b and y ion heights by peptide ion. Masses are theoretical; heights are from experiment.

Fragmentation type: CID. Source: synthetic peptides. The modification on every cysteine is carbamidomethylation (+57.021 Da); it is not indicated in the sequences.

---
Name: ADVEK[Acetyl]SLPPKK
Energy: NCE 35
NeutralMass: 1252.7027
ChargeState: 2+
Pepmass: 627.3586
mass: [275.208,286.140,372.261,415.182,420.271,469.313,484.792,534.327,582.397,585.288,591.840,669.429,672.320,785.404,839.535,882.457,968.578,1067.646,1107.604]
rel_int: [20,40,70,30,20,999,40,480,80,80,30,170,50,130,140,20,80,10,30]
ann: ["y2+","b3+","y3+","b4+","y7++","y4+","y8++","y9++","y5+","b5+","y10++","y6+","b6+","b7+","y7+","b8+","y8+","y9+","b10+"]

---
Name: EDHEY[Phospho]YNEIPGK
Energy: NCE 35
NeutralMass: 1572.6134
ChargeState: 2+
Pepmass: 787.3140
mass: [301.187,329.182,382.136,414.271,459.139,511.178,516.161,543.314,580.682,596.750,637.224,657.357,665.279,685.750,714.261,722.793,754.208,820.420,917.271,1031.314,1063.450,1160.357,1192.492,1273.441,1329.551,1427.515]
rel_int: [999,10,10,200,10,30,20,50,10,10,20,60,400,20,60,90,40,50,30,20,80,110,60,559,10,40]
ann: ["y3+","y6++","b3+","y4+","b6++","b4+","b7++","y5+","b8++","y9++","b9++","y6+","y10++","b10++","b11++","y11++","b5+","y7+","b6+","b7+","y8+","b8+","y9+","b9+","y10+","b11+"]

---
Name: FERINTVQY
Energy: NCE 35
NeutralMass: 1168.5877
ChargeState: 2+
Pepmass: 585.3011
mass: [182.081,277.118,310.140,381.201,409.208,430.735,433.219,494.764,510.256,546.303,624.299,660.346,737.383,761.394,860.462,893.484,988.521]
rel_int: [50,20,340,20,40,110,40,819,30,50,20,90,20,130,999,20,190]
ann: ["y1+","b2+","y2+","b6++","y3+","b7++","b3+","b8++","y4+","b4+","y5+","b5+","y6+","b6+","b7+","y7+","b8+"]

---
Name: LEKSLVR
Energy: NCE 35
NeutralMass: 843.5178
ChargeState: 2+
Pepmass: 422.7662
mass: [175.119,243.134,274.187,301.703,366.224,371.229,387.271,458.261,474.303,571.345,602.398,670.413,731.441]
rel_int: [80,310,60,569,170,100,140,50,769,20,999,50,90]
ann: ["y1+","b2+","y2+","y5++","y6++","b3+","y3+","b4+","y4+","b5+","y5+","b6+","y6+"]